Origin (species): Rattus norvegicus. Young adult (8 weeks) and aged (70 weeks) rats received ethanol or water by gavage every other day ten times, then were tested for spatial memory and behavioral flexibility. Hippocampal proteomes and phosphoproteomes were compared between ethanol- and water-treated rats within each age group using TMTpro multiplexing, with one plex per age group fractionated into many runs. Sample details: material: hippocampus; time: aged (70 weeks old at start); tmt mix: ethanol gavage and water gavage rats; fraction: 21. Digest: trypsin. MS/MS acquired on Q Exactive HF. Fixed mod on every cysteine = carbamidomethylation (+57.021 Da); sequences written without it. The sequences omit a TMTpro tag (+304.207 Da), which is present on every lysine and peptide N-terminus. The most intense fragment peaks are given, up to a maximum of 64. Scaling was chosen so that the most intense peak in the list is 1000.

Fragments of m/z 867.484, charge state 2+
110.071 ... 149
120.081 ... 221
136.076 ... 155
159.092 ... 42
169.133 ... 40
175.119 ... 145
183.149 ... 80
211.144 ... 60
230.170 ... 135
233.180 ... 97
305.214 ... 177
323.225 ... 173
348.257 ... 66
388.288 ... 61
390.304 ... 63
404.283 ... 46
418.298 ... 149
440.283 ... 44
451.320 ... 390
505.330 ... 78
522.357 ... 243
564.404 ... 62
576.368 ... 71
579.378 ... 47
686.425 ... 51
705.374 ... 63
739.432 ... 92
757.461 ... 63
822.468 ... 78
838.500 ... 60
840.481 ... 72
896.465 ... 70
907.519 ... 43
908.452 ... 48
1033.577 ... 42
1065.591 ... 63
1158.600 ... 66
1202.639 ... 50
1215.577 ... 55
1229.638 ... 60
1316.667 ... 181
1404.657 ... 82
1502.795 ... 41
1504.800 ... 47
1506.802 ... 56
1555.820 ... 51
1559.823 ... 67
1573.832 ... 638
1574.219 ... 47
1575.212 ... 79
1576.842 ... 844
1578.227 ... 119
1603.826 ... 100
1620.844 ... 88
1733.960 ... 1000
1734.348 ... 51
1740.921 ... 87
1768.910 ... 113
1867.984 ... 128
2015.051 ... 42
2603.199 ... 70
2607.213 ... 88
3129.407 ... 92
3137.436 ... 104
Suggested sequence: LSAYVSYGGLLMR (confidence 99%)
Mods: only the fixed ones
Chemical formula: C73[13C]7H129N17[15N]2O21S
Calculated mass: 1732.9507 Da
Cleavages seen: 7 of 12
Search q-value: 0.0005
Taxon: Rattus norvegicus
Observed mass: 1732.953 Da
Peak labels:
1733.960  prec
1316.667  y12
305.214  cleaved tag
136.076  Y immonium
418.298  b1
175.119  y1
739.432  b4
505.330  b2
576.368  b3
896.465  y8
1158.600  y10
390.304  a1
838.500  b5
1229.638  y11
1202.639  b9
907.519  b6-H2O